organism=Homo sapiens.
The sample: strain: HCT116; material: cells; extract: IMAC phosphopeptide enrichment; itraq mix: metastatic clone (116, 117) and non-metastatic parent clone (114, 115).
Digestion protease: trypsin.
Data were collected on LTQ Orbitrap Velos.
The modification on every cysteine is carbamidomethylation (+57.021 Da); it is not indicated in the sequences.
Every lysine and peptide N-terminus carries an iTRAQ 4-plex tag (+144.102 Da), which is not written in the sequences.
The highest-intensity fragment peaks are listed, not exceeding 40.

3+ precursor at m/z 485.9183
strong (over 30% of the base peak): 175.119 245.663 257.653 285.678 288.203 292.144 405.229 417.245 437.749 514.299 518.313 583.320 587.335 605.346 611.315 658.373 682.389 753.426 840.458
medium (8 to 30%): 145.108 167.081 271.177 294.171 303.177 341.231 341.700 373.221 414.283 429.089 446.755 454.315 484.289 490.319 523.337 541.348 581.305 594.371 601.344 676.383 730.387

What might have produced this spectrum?
1. M[+15.9949]LISAVS[+79.9663]PEIR (0.99)

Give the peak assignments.
- 145.108: intact tag
- 175.119: y1
- 257.653: y4²⁺
- 271.177: y2-NH3
- 288.203: y2
- 292.144: b1
- 341.231: b2-CH4SO
- 341.700: y6-H3PO4²⁺
- 405.229: b2
- 417.245: y3
- 454.315: b3-CH4SO
- 490.319: a3
- 514.299: y4
- 518.313: b3
- 541.348: b4-CH4SO
- 583.320: y5-H3PO4
- 587.335: b4-H2O
- 605.346: b4
- 658.373: b5-H2O
- 676.383: b5
- 682.389: y6-H3PO4
- 753.426: y7-H3PO4
- 840.458: y8-H3PO4

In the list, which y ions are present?
y1, y2, y3 and y4.